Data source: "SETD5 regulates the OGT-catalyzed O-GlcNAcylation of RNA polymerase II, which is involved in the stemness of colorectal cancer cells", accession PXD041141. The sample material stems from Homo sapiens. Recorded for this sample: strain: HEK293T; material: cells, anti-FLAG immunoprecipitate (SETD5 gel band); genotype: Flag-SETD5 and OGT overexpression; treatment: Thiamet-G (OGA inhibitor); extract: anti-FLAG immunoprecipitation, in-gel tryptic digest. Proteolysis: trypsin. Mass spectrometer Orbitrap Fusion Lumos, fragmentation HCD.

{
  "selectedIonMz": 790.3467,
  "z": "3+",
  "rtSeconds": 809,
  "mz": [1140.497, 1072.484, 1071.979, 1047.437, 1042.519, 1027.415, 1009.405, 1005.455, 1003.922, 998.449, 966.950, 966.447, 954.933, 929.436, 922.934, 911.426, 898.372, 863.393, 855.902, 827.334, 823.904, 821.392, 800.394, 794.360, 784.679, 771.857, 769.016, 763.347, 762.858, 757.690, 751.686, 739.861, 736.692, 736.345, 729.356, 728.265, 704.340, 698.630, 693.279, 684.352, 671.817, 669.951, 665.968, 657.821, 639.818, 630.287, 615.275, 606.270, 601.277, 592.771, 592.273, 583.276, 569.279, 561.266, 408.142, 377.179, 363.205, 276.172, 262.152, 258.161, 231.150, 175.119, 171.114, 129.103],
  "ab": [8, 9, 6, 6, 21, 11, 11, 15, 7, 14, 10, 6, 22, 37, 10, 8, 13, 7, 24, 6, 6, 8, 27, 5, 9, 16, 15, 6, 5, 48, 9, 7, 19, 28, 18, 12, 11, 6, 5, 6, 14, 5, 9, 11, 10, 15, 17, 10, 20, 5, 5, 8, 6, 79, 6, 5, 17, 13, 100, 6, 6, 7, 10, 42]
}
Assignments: 171.114 internal AV; 175.119 y1; 258.161 b2-H2O; 262.152 y2; 276.172 b2; 363.205 b3; 377.179 y3; 561.266 y5; 606.270 b11-H2O++; 615.275 b11++; 630.287 y6-H3PO4; 671.817 b12++; 684.352 b6; 698.630 y19+++; 728.265 y6; 729.356 y7-H3PO4; 736.345 b13++; 757.690 parent-H3PO4+++; 762.858 b14-H2O++; 763.347 b14-NH3++; 769.016 parent-CH4SO+++; 771.857 b14++; 784.679 parent-NH3+++; 794.360 y15-H3PO4++; 800.394 y8-H3PO4; 821.392 b15++; 827.334 y7; 855.902 b16-H3PO4++; 898.372 y8; 929.436 y9-H3PO4; 954.933 y18-H3PO4++; 998.449 y19-H3PO4++; 1003.922 y18++; 1005.455 b9; 1009.405 y9-H2O; 1027.415 y9; 1042.519 y10-H3PO4; 1047.437 y19++; 1071.979 y20-H3PO4++; 1072.484 y20-H3PO4++ isotope; 1140.497 y10
Candidate: KFSPSHSSM[+15.9949]SHLEAVS[+79.9663]PSDSR
Probability: 90%
Other contenders: KFSPSHSSMSH[+15.9949]LEAVS[+79.9663]PSDSR 5%
Mods: oxidation on M9 and phosphorylation on S16; Molecular formula: C95H150N29O38PS; Cleavages seen: 13 of 20; Measured neutral mass: 2368.018 Da